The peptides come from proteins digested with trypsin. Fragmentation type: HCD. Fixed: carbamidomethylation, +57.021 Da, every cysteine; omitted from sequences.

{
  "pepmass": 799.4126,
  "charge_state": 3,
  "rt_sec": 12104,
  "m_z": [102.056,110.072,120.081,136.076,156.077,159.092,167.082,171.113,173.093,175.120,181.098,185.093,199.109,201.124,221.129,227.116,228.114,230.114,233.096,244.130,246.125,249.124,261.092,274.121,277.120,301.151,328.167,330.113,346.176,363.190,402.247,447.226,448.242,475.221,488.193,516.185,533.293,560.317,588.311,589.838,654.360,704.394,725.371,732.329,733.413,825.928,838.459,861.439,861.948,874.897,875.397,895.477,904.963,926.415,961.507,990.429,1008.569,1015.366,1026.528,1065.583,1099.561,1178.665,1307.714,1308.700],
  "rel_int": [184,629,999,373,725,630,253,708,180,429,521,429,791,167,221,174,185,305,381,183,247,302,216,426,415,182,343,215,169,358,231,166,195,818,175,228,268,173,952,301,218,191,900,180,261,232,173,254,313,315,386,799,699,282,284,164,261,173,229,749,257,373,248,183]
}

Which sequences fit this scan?
PTFELSADEVELGLGIHGEAGVR
Est. probability: 99%

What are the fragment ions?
{"175.120": "y1+", "402.247": "y4+", "725.371": "y7+", "363.190": "y7++", "838.459": "y8+", "895.477": "y9+", "448.242": "y9++", "1008.569": "y10+", "1065.583": "y11+", "533.293": "y11++", "1178.665": "y12+", "589.838": "y12++", "1307.714": "y13+", "654.360": "y13++", "825.928": "y16++", "861.439": "y17++", "961.507": "y19++", "1099.561": "y21++", "199.109": "b2+", "346.176": "b3+", "475.221": "b4+", "904.963": "b17++", "181.098": "b2-H2O+", "328.167": "b3-H2O+", "171.113": "a2+", "447.226": "a4+", "201.124": "LS internal", "221.129": "TF-CO internal", "249.124": "TF internal", "277.120": "FE internal", "102.056": "imm E", "110.072": "imm H", "120.081": "imm F", "861.948": "y17++ M+1"}

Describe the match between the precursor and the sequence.
Error +5.8 ppm vs. calculated m/z 799.4079.